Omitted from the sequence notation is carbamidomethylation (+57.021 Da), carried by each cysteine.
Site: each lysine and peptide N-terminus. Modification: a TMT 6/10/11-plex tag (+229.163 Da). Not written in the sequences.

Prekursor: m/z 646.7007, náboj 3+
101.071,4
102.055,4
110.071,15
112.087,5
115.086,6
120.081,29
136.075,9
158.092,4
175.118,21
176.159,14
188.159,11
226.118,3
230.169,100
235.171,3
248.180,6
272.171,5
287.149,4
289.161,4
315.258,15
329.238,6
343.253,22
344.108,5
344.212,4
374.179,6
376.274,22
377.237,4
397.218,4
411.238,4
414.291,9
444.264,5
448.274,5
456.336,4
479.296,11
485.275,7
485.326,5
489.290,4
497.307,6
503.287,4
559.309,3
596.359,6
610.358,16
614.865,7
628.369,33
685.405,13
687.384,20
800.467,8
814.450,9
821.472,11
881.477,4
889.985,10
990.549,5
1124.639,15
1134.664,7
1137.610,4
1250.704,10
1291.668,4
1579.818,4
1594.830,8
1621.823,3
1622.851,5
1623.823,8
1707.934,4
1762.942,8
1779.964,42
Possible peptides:
  ILNDEFRPQGYK (almost certain)
Share of listed intensity explained: 42%; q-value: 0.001; Taxon: Nematostella vectensis; Order not shown by the fragments: N3-D4, P8-Q9, G10-Y11
Identified fragments: 230.169 [tag ion], 120.081 [imm F], 376.274 [y1], 343.253 [b1], 1124.639 [y7], 315.258 [a1], 685.405 [b4], 821.472 [y5], 136.075 [imm Y], 814.450 [b5], 596.359 [y3], 112.087 [imm R-17], 102.055 [imm E], 101.071 [imm Q], 489.290 [y6^2], 411.238 [y5^2], 456.336 [b2], 559.309 [b7^2]

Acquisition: This one is from Nematostella vectensis. The study defines the extracellular matrix proteome (matrisome) of the sea anemone Nematostella vectensis and how it changes across life stages. Decellularized mesoglea from planula larvae (3 dpf), primary polyps (10 dpf) and adults was analysed in biological triplicates by TMT9plex quantitative proteomics with high pH fractionation. Recorded for this sample: material: decellularized mesoglea (extracellular matrix). Proteins were subjected to digestion with trypsin. Instrument of acquisition: Q Exactive.